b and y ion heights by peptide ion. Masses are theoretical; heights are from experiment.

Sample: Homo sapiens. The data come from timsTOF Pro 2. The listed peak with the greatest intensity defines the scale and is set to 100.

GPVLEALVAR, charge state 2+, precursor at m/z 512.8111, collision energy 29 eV
658.39:100.0 "y6+"
771.47:75.1 "y7+"
529.35:35.6 "y5+"
870.54:34.5 "y8+"
254.15:28.8 "b3+"
458.31:24.9 "y4+"
345.22:22.9 "y3+"
367.23:15.0 "b4+"
496.28:13.3 "b5+"
567.31:10.4 "b6+"
246.16:8.5 "y2+"

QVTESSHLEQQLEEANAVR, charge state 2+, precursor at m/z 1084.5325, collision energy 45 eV
545.26:100.0 "b5+"
1011.47:97.8 "b9+"
882.43:95.7 "b8+"
329.18:91.3 "b3+"
530.30:26.1 "y5+"

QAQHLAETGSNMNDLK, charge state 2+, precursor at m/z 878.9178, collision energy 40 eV
879.43:100.0 "b8+"
375.22:91.7 "y3+"
578.30:81.7 "b5+"
260.20:63.3 "y2+"
328.16:63.3 "b3+"
1108.49:56.7 "y10+"
1292.62:38.3 "y12+"
465.22:36.7 "b4+"
649.34:36.7 "b6+"
979.45:33.3 "y9+"
1179.53:21.7 "y11+"
734.35:20.0 "y6+"
878.40:16.7 "y8+"
936.45:16.7 "b9+"
1023.49:16.7 "b10+"

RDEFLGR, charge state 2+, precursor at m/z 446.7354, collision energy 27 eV
548.25:100.0 "b4+"
492.29:68.5 "y4+"
621.34:60.8 "y5+"
232.14:57.7 "y2+"
736.36:54.6 "y6+"
401.18:52.3 "b3+"
718.35:42.3 "b6+"
345.22:39.2 "y3+"
661.33:37.7 "b5+"
272.14:26.1 "b2+"

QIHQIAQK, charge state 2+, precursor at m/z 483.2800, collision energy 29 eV
724.41:100.0 "y6+"
379.21:78.4 "b3+"
275.17:73.6 "y2+"
587.35:60.8 "y5+"
459.29:48.8 "y4+"
346.21:44.8 "y3+"
691.39:42.4 "b6+"
507.27:40.8 "b4+"
620.35:32.0 "b5+"
837.49:28.0 "y7+"
242.15:20.0 "b2+"
819.45:8.0 "b7+"

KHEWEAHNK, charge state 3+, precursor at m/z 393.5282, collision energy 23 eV
398.21:100.0 "y3+"
581.28:91.1 "b4+"
291.15:88.0 "b4++"
392.69:88.0 "y6++"
598.29:80.6 "y5+"
525.74:71.6 "y8++"
469.25:67.2 "y4+"
457.21:61.2 "y7++"
261.16:58.2 "y2+"
781.36:52.2 "b6+"
710.33:40.3 "b5+"
913.42:32.8 "y7+"
266.16:14.9 "b2+"
784.37:14.9 "y6+"

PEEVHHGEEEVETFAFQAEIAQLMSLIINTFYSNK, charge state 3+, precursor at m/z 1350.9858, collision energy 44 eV
1376.63:100.0 "b24++"
860.88:87.5 "b15++"
873.41:87.5 "y7+"
1099.58:87.5 "y9+"
1155.02:81.2 "b20++"
986.49:77.1 "y8+"
1430.73:70.8 "y12+"
511.25:52.1 "y4+"
348.19:50.0 "y3+"
1190.54:50.0 "b21++"
592.27:43.8 "b5+"
759.37:20.8 "y6+"

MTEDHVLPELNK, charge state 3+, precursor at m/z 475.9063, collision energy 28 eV
600.34:100.0 "y5+"
300.67:90.9 "y5++"
647.84:72.7 "y11++"
475.28:69.1 "y8++"
374.24:60.9 "y3+"
233.10:59.1 "b2+"
357.15:57.3 "b6++"
532.79:50.0 "y9++"
597.31:45.5 "y10++"
307.62:44.6 "b5++"
614.22:43.6 "b5+"
261.16:41.8 "y2+"
713.42:38.2 "y6+"
826.38:28.2 "b7+"
477.16:27.3 "b4+"
812.49:25.5 "y7+"
713.29:24.5 "b6+"
503.28:20.9 "y4+"
923.43:10.0 "b8+"
949.55:10.0 "y8+"

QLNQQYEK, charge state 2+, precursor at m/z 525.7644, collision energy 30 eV
567.28:100.0 "y4+"
809.38:94.3 "y6+"
439.22:68.6 "y3+"
695.34:38.6 "y5+"
612.31:32.9 "b5+"
922.46:31.4 "y7+"
356.19:15.7 "b3+"

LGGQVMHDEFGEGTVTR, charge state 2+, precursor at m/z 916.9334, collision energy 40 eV
276.17:100.0 "y2+"
586.30:46.8 "b6+"
356.19:42.2 "b4+"
533.30:33.9 "y5+"
455.26:33.0 "b5+"
723.36:25.7 "b7+"
719.37:22.0 "y7+"
375.24:21.1 "y3+"
1247.57:12.8 "y11+"
1110.51:9.2 "y10+"

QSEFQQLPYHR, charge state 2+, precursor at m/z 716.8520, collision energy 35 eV
572.29:100.0 "y4+"
620.27:93.2 "b5+"
492.21:54.5 "b4+"
813.44:54.5 "y6+"
861.41:27.3 "b7+"
475.24:25.0 "y3+"

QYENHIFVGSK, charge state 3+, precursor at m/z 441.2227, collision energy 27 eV
291.17:100.0 "y3+"
394.23:98.2 "y7++"
650.39:96.4 "y6+"
390.23:93.7 "y4+"
537.30:73.6 "y5+"
597.30:69.1 "y10++"
451.25:58.2 "y8++"
421.17:50.9 "b3+"
515.77:50.9 "y9++"
787.45:50.0 "y7+"
234.14:43.6 "y2+"
535.21:21.8 "b4+"
901.49:21.8 "y8+"